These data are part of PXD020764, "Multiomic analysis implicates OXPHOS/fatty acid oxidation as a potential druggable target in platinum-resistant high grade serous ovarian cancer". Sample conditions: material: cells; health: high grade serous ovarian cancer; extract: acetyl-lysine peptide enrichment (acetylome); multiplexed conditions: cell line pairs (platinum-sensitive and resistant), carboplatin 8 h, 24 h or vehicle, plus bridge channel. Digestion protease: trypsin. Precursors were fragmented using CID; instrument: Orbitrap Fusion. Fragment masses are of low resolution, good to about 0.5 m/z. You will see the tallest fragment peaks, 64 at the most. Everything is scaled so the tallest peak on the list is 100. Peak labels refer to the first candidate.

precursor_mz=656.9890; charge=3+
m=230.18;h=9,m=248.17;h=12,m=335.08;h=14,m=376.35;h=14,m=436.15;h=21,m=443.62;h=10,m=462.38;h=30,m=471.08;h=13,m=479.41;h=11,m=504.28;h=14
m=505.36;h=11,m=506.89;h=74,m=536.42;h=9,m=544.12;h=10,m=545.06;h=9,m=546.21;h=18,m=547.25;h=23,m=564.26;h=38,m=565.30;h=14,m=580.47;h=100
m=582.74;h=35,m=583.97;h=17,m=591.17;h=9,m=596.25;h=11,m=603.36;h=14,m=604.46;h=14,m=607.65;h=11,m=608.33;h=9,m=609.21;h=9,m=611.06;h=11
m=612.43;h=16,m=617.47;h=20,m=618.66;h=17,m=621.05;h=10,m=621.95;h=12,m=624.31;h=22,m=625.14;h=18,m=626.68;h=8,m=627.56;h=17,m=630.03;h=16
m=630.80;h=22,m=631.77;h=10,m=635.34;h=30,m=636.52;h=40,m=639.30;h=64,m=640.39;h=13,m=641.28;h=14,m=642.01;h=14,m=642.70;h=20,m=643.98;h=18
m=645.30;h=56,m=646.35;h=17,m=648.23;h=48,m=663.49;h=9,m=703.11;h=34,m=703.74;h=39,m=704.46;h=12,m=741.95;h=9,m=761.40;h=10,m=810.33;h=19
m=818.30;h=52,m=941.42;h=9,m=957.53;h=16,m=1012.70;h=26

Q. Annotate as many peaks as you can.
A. 335.08 y2; 436.15 y3; 479.41 y7²⁺; 506.89 b7²⁺; 546.21 y4-H2O; 547.25 y4-NH3; 564.26 y4; 565.30 y4+i; 580.47 b8²⁺; 596.25 y9²⁺; 604.46 b3; 703.74 b10²⁺; 761.40 b5-NH3; 810.33 y6; 818.30 b12²⁺; 941.42 b6; 957.53 y7

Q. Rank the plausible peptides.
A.
* [TMT6plex]-GK[Acetyl]M[Oxidation]SSYAFFVQTC[Carbamidomethyl]R, 99%

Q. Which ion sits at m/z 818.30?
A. Identity of m/z 818.30: b12²⁺ - the first 12 residues (GKMSSYAFFVQT), charge 2+.